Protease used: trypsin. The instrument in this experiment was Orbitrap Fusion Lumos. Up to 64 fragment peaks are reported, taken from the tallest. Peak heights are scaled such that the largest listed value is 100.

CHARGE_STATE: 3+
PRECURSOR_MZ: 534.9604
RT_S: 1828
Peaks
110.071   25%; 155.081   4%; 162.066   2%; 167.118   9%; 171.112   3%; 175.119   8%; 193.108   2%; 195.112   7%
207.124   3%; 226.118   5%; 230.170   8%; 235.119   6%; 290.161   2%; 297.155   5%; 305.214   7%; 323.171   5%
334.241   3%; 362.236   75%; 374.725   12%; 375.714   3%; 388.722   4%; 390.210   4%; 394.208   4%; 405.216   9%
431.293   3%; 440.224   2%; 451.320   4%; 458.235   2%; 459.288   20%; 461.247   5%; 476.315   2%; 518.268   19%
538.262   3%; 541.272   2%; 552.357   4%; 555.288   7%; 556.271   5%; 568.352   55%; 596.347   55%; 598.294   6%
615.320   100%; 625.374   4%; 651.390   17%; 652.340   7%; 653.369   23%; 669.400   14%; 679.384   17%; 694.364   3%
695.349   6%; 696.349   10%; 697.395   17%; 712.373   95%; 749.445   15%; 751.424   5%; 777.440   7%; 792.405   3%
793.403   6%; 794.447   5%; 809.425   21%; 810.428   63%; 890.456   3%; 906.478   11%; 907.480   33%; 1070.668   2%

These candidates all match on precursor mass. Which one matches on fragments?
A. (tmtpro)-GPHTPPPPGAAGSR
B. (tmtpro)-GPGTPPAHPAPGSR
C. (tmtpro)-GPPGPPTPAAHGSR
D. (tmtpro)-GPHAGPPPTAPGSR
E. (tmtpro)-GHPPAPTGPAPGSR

A, which is (tmtpro)-GPHTPPPPGAAGSR.

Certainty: almost certain, 99%
Peaks accounted for:
m/z 110.071: imm H
m/z 155.081: int(PG)
m/z 167.118: int(PP-CO)
m/z 175.119: y(1)
m/z 195.112: int(PP)
m/z 207.124: int(PH-CO)
m/z 226.118: int(PGA)
m/z 235.119: int(PH)
m/z 297.155: int(PGAA)
m/z 305.214: tag ion
m/z 323.171: int(PPGA)
m/z 334.241: a(1)
m/z 362.236: b(1)
m/z 388.722: b(5)-H2O++
m/z 390.210: y(4)
m/z 394.208: int(PPGAA)
m/z 405.216: y(9)++
m/z 431.293: a(2)
m/z 459.288: b(2)
m/z 461.247: y(5)
m/z 518.268: y(6)
m/z 568.352: a(3)
m/z 596.347: b(3)
m/z 598.294: y(7)-NH3
m/z 615.320: y(7)
m/z 669.400: a(4)
m/z 679.384: b(4)-H2O
m/z 694.364: y(8)-H2O
m/z 695.349: y(8)-NH3
m/z 697.395: b(4)
m/z 712.373: y(8)
m/z 792.405: y(9)-NH3
m/z 794.447: b(5)
m/z 809.425: y(9)
m/z 906.478: y(10)